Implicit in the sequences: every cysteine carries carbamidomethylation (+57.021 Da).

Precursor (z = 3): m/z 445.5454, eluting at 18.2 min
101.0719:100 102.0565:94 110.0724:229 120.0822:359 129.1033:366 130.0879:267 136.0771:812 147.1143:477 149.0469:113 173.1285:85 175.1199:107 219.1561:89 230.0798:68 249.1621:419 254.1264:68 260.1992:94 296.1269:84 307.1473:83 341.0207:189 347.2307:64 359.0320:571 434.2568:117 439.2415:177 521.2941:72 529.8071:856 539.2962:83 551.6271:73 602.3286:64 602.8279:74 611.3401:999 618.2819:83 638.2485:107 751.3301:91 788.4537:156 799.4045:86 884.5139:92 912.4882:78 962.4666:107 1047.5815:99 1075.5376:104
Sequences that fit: {"VFAEHISDECK": 0.99}
Matched intensity: 26%
Bonds covered: 5 of 10
Protein: Large ribosomal subunit protein uL3 (RPL3, P39023)
Taxon: Homo sapiens
Neutral mass: 1333.614 Da
Termini: one end was not made by the enzyme
Peaks accounted for:
ion	m/z
imm. E	102.0565
imm. H	110.0724
imm. F	120.0822
y1-18	129.1033
y1-17	130.0879
y1	147.1143
y2	307.1473
y10^2	618.2819
y5	638.2485
y6	751.3301

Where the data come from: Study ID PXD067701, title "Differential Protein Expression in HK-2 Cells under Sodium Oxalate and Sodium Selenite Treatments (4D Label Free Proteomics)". The biological material was derived from Homo sapiens. Experimental condition: strain: HK-2; material: cells. The digesting enzyme was trypsin. The mass spectrometer used was Q Exactive, with HCD as the fragmentation method.